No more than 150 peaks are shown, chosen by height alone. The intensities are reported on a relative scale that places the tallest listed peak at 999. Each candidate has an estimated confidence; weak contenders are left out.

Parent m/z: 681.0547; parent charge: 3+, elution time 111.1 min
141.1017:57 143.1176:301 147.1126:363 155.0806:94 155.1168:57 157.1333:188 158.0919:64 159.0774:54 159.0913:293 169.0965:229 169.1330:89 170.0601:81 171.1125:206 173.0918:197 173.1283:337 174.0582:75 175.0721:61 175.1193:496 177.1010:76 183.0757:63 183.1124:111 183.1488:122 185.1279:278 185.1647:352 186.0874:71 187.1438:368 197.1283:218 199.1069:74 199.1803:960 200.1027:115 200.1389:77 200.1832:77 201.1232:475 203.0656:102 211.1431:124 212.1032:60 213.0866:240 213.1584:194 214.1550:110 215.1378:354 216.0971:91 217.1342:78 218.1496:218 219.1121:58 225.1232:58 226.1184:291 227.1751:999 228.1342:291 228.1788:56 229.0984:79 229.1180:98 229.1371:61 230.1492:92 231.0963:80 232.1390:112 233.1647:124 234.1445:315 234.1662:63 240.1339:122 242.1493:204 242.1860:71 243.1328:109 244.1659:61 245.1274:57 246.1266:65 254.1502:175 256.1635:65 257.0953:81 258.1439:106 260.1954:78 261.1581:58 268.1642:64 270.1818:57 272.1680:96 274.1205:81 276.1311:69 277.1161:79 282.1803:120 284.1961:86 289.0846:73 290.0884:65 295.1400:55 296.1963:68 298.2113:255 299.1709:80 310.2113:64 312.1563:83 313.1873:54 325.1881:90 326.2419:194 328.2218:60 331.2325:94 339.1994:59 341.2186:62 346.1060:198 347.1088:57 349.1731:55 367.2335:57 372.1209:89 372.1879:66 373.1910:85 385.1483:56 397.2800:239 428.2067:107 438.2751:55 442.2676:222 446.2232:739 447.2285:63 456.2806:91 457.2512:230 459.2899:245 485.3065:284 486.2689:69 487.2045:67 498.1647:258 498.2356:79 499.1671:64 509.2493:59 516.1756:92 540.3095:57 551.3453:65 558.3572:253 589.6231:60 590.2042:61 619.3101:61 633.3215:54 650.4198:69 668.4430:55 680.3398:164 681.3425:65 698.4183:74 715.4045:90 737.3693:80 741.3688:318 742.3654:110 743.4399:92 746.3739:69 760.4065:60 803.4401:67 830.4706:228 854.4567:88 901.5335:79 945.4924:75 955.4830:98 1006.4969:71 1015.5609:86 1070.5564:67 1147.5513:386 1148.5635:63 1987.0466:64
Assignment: LLVALGTLISDDSNAVQLAK
Estimated confidence: 0.99
Precursor error: -2.2 ppm
Species: Homo sapiens
Assignments:
mz,ion
147.1126,y1 +K
218.1496,y2 +A
331.2325,y3 +L
459.2899,y4 +Q
230.1492,y4^2
558.3572,y5 +V
743.4399,y7 +NA
830.4706,y8 +S
945.4924,y9 +D
1147.5513,y11 +SD
227.1751,b2 +LL
326.2419,b3 +V
397.2800,b4 +A
200.1389,y2-18
201.1232,y2-17
442.2676,y4-17
650.4198,b7-18
199.1803,a2
242.1493,ALG internal
284.1961,LVA internal
299.1709,AVQ internal
310.2113,TLI-18 internal
313.1873,QLA internal
328.2218,TLI internal
341.2186,VQL internal
372.1879,SNAV internal
200.1832,a2 isotope
228.1788,b2 isotope
1148.5635,y11 isotope

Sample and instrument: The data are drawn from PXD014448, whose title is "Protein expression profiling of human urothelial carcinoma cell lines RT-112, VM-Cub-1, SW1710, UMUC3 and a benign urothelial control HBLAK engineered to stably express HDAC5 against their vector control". The specimen is from Homo sapiens. The study examines how stable lentiviral overexpression of HDAC5 changes the proteome of four urothelial carcinoma cell lines (RT112, VM-Cub-1, SW1710, UM-UC-3), each compared with its vector-only control. A benign immortalized urothelial cell line (HBLAK) with vector only was included as a non-cancerous reference. Sample details: strain: UM-UC-3; material: cultured cells; genotype: HDAC5 overexpression (lentiviral); health: urothelial carcinoma; medium: DMEM GlutaMAX with 10% fetal calf serum. Proteolytic enzyme: trypsin. Instrument used: Q Exactive. Fragmentation used: HCD.